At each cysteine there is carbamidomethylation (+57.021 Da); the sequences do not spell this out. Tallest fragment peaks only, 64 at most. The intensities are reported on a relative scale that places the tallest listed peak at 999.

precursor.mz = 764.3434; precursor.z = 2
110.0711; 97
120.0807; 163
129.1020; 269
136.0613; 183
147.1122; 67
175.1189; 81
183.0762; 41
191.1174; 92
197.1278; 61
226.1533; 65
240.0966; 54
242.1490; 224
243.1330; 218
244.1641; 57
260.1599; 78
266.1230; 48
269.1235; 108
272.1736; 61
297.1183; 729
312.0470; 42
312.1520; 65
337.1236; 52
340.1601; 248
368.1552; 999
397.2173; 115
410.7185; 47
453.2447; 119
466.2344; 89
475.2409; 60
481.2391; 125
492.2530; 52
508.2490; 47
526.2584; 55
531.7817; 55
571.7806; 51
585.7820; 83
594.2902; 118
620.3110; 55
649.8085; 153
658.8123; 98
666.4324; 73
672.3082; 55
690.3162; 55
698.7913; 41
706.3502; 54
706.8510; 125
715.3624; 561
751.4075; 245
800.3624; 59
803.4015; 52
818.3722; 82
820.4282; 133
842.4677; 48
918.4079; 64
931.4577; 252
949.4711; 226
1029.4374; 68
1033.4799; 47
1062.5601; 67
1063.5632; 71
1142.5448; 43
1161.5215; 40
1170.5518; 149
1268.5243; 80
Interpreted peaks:
260.1599	y2
397.2173	y3
526.2584	y4
751.4075	y6
918.4079	y7
183.0762	b2
240.0966	b3
297.1183	b4
368.1552	b5
481.2391	b6
1268.5243	b12
698.7913	b13^2
242.1490	y2-18
243.1330	y2-17
508.2490	y4-18
820.4282	y7-98
410.7185	y7-98^2
949.4711	y8-98
1029.4374	y8-18
475.2409	y8-98^2
1062.5601	y9-98
531.7817	y9-98^2
1033.4799	b11-98
1170.5518	b12-98
585.7820	b12-98^2
649.8085	b13-98^2
269.1235	a4
340.1601	a5
453.2447	a6
715.3624	precursor-98^2
226.1533	int PK
266.1230	int HQ
492.2530	int PKEH
620.3110	int PKEHQ
110.0711	immonium H
1063.5632	y9-98+i
Match: (pyro)-QAGGAIES(ph)PKEHQL (confidence 99%)
Precursor error: -2.9 ppm
Explained intensity: 69%
Source protein: Protocadherin 9 (PCDH9, F6WDU9)
Protein's organism: Macaca mulatta
Neutral mass: 1526.672 Da
Stretches of unproven order: Q1-A2, P9-K10

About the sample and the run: Organisms in this study: Macaca mulatta and Rattus norvegicus. Conditions of this sample: material: dorsolateral prefrontal cortex; time: 15.5 years of age; age group: young; extract: heat-stable fraction, TiO2 phosphopeptide enrichment. enzyme=trypsin. Analysis was carried out on Q Exactive.